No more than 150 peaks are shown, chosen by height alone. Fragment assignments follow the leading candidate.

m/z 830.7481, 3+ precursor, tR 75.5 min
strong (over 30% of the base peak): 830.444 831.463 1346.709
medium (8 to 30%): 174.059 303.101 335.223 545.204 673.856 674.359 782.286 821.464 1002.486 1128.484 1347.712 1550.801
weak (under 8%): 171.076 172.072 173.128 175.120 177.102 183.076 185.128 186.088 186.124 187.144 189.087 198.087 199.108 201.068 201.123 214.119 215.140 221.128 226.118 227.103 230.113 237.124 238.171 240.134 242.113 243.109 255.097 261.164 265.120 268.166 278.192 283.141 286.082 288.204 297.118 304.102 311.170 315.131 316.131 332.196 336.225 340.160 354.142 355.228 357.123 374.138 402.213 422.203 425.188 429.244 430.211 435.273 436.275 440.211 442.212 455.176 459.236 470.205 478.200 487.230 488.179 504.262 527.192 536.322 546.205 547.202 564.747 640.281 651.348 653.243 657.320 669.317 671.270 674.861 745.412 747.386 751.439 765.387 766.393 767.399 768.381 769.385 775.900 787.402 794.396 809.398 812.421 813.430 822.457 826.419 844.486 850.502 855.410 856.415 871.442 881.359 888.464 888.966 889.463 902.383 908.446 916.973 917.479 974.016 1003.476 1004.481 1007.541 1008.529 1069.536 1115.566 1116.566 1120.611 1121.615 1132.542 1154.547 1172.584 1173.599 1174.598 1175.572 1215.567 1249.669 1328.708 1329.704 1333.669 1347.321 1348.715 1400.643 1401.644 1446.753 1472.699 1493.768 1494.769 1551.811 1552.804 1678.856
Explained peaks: 175.120 (y1 +R), 288.204 (y2 +L), 435.273 (y3 +F), 536.322 (y4 +T), 651.348 (y5 +D), 765.387 (y6 +N), 1007.541 (y7 +K[GG]), 504.262 (y7^2), 1120.611 (y8 +L), 1249.669 (y9 +E), 1346.709 (y10 +P), 673.856 (y10^2), 1493.768 (y11 +F), 747.386 (y11^2), 1550.801 (y12 +G), 775.900 (y12^2), 1678.856 (y13 +Q), 888.464 (y14^2 +P), 916.973 (y15^2 +G), 174.059 (b1 +[Acetyl]-M), 303.101 (b2 +E), 374.138 (b3 +A), 488.179 (b4 +N), 545.204 (b5 +G), 1328.708 (y10-18), 908.446 (y15-17^2), 527.192 (b5-18), 640.281 (b6-18), 172.072 (int(NG)), 186.088 (int(AN)), 199.108 (int(PE-28)), 226.118 (int(PQ)), 227.103 (int(PE)), 243.109 (int(ANG)), 268.166 (int(LGP)), 283.141 (int(GPQ)), 297.118 (int(EAN-18)), 315.131 (int(EAN)), 340.160 (int(GPQG)), 430.211 (int(PQGF)), 304.102 (b2+i), 546.205 (b5+i), 674.359 (y10^2+i), 674.861 (y10^2+2i), 766.393 (y6+i), 767.399 (y6+2i), 888.966 (y14^2+i), 889.463 (y14^2+2i), 917.479 (y15^2+i), 1121.615 (y8+i), 1347.712 (y10+i), 1348.715 (y10+2i), 1494.769 (y11+i), 1551.811 (y12+i), 1552.804 (y12+2i)
Ranked matches:
#1 [Acetyl]-MEANGLGPQGFPELK[GG]NDTFLR - 0.90
Protein match: Uroporphyrinogen decarboxylase (UROD, P06132)
Species: Homo sapiens
Order taken from the database: none

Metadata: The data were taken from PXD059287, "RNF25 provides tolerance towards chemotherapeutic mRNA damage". The sample was obtained from Homo sapiens. Proteins were digested with trypsin. Recorded with HCD fragmentation (instrument: Q Exactive Plus).